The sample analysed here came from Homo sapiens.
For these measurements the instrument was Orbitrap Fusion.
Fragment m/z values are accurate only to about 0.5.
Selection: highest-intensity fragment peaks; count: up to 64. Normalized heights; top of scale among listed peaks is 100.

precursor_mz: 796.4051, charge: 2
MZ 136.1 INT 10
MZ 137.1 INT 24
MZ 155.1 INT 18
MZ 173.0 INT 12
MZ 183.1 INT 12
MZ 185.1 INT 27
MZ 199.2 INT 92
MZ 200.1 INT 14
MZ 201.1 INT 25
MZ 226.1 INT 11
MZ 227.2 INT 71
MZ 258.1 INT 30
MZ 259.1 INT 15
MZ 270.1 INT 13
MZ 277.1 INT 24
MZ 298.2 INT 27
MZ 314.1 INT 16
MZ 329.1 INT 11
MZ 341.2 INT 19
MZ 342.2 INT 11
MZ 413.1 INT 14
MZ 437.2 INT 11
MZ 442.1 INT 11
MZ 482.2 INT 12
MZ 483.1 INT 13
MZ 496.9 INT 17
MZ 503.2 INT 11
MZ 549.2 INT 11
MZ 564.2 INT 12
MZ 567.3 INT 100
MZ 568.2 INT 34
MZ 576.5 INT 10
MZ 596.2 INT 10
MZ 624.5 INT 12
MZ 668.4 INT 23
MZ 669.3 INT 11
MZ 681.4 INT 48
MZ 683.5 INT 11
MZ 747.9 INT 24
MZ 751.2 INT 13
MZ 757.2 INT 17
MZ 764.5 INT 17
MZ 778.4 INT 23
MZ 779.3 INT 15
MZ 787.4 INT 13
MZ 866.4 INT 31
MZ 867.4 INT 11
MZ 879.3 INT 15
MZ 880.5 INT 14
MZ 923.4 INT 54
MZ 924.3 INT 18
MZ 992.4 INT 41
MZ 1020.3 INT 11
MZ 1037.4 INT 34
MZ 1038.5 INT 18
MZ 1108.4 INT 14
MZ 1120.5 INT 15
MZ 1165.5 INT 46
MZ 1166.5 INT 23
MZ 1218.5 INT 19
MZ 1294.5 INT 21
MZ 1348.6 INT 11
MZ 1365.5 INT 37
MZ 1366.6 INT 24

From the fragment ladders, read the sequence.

With m/z 796.4051 and charge 2+, the precursor has a neutral mass of 1590.796 Da.

Reading from the C-terminal end, the y series starts at water plus a proton (19.018):
y ion 155.1: +136.1 = an unresolved gap
y ion 270.1: +115.0 = D
y ion 341.2: +71.1 = A
y ion 567.3: +226.1 = maybe E + P, or L/I + L/I; order not shown
y ion 668.4: +101.1 = T
y ion 866.4: +198.0 = maybe P + T, or V + V; order not shown
y ion 923.4: +57.0 = G
y ion 1037.4: +114.0 = N
y ion 1108.4: +71.0 = A
y ion 1165.5: +57.1 = G
y ion 1294.5: +129.0 = E
y ion 1365.5: +71.0 = A
What is left from the last y ion to MH+: 226.3 = maybe E + P, or L/I + L/I; order not shown

b ions, from the N-terminus, starting at a proton (1.007):
b2 227.2: +226.2 = maybe E + P, or L/I + L/I; order not shown
b3 298.2: +71.0 = A
b ion 669.3: +371.1 = an unresolved gap

From these steps alone: <gap 226.2>AEGANG<gap 198.0>T<gap 226.1>AD<gap 136.1>.

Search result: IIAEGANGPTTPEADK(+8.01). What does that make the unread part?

II accounts for the 226.2 gap (calc. 226.168).
PT accounts for the 198.0 gap (calc. 198.100).
PE accounts for the 226.1 gap (calc. 226.095).
K(+8.01) accounts for the 136.1 gap (calc. 136.109).
Whole peptide: calculated 1590.798 Da, measured 1590.796.

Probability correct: 99%
Labelled peaks: y5 at 567.3, a2 at 199.2, b2 at 227.2, y9 at 923.4, y12 at 1165.5, y14 at 1365.5, y10 at 1037.4, y5 13C at 568.2, y8 at 866.4, b3 at 298.2, y14 13C at 1366.6, y1-H2O at 137.1, y12 13C at 1166.5, y6 at 668.4, y13 at 1294.5, y3 at 341.2, y1 at 155.1, y10 13C at 1038.5, y9 13C at 924.3, y11 at 1108.4, prec-H2O++ at 787.4, y2 at 270.1, y5-H2O at 549.2, y14++ at 683.5, y14-NH3 at 1348.6, y8 13C at 867.4, b7 at 669.3